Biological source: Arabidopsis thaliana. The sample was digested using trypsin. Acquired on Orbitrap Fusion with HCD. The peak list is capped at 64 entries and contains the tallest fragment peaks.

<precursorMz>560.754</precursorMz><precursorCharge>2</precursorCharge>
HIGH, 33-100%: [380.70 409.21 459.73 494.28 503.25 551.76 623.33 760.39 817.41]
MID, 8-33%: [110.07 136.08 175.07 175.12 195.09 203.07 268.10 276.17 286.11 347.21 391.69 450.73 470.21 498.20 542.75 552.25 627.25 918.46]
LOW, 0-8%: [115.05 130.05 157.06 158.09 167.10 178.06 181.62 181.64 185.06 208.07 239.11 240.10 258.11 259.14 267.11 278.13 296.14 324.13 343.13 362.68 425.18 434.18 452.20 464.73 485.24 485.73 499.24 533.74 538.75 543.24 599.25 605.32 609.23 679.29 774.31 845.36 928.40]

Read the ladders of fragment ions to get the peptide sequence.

The neutral mass calculated from the precursor m/z 560.754 and charge 2+ is 1119.493 Da.

y series, read from the C-terminus, beginning at water plus a proton (19.018):
y1 175.12: +156.10 = R
y2 276.17: +101.05 = T
y3 347.21: +71.04 = A
y4 494.28: +147.07 = F
y5 623.33: +129.05 = E
y6 760.39: +137.06 = H
y7 817.41: +57.02 = G
y8 918.46: +101.05 = T
Spacing between the final y ion and MH+: 202.04 = a gap that could be D + S

The b ions, taken from the N-terminus, build up from a proton (1.007):
b2 203.07: +202.06 = a gap that could be A + M, or C + V, or D + S
b 498.20: +295.13 = an unread stretch
b 627.25: +129.05 = E
b 774.31: +147.06 = F
b 845.36: +71.05 = A
What remains between the final b ion and the whole peptide (MH+, less water)? 257.13 = a gap that could be A + W, or E + K, or R + T

The steps fix <gap 202.06>TGHEFATR, where a mass stands for residues that they leave open.

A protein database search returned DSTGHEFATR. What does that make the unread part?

DS weighs 202.059, for the gap of 202.06.
Total: 1119.495 Da calculated, 1119.493 Da from the precursor.

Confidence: 0.99
Annotated peaks: y_5+ at 623.33 | y_6++ at 380.70 | y_7+ at 817.41 | y_4+ at 494.28 | y_7++ at 409.21 | y_8++ at 459.73 | parent-H2O++ at 551.76 | y_9++ at 503.25 | y_6+ at 760.39 | immonium H at 110.07 | y_1+ at 175.12 | y_8+ at 918.46 | y_8-H2O++ at 450.73 | y_3+ at 347.21 | a_5+ at 470.21 | a_2+ at 175.07 | b_3-H2O+ at 286.11 | b_5+ at 498.20 | parent-NH3++ at 552.25 | b_6+ at 627.25 | b_2+ at 203.07 | int. GH at 195.09 | y_2+ at 276.17 | int. HE at 267.11 | y_5-H2O+ at 605.32 | b_4-H2O+ at 343.13 | int. GHE at 324.13 | b_8+ at 845.36 | int. GH-CO at 167.10 | y_2-NH3+ at 259.14 | int. TGH at 296.14 | a_6+ at 599.25 | b_7+ at 774.31 | y_1-NH3+ at 158.09 | int. TGHE at 425.18 | b_9-H2O+ at 928.40 | b_2-H2O+ at 185.06 | int. TGH-H2O at 278.13 | b_6-H2O+ at 609.23